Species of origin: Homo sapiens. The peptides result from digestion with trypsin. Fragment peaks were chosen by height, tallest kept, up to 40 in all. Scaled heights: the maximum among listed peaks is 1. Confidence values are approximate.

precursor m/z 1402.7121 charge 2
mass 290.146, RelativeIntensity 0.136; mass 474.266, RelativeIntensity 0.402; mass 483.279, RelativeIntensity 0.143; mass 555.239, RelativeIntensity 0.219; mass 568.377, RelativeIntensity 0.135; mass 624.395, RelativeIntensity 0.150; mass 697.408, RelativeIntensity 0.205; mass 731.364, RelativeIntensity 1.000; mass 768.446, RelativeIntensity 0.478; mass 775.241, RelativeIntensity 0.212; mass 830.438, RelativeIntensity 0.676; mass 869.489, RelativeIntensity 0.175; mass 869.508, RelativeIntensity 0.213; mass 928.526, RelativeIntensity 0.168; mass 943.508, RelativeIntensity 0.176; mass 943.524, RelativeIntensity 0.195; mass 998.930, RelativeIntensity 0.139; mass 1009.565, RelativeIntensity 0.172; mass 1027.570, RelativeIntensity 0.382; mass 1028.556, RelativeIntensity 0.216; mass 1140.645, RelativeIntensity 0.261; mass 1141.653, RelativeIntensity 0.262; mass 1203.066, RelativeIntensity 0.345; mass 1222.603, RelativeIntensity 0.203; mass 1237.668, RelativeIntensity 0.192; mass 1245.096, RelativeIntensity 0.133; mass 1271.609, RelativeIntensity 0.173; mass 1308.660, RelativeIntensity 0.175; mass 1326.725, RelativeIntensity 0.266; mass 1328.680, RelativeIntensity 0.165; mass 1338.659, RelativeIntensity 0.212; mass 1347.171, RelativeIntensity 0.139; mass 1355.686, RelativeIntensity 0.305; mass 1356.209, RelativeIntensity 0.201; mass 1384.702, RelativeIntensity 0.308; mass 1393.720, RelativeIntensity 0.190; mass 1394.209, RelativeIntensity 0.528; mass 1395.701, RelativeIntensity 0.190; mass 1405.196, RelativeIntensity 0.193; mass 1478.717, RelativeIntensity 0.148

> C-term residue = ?
R (arginine).

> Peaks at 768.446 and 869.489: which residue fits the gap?
That is a gap of 101.043, so it matches threonine (T) (residue mass 101.048).

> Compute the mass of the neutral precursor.
The m/z less the proton mass (1.00728), all multiplied by 2, is 2803.410 Da.

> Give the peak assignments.
- 290.146: y2 +DR
- 474.266: y4 +AL
- 731.364: y6 +QE
- 830.438: y7 +V
- 943.524: y8 +L
- 1478.717: y12
- 568.377: b5
- 697.408: b6 +E
- 768.446: b7 +A
- 869.489: b8 +T
- 1027.570: b10 +SA
- 1140.645: b11 +L
- 1326.725: b13 +DA
- 1009.565: b10-18
- 1237.668: b12-18
- 1393.720: precursor-18^2
- 1394.209: precursor-17^2
- 1141.653: b11 13C

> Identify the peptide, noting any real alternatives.
ILLLDEATSALDAENEYLVQEALDR
Est. probability: 99%
Also possible: none found

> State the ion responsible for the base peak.
The ion observed at m/z 731.364 is y6. It represents the last 6 residues (QEALDR), charge 1+.

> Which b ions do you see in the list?
b5, b6, b7, b8, b10, b11 and b13.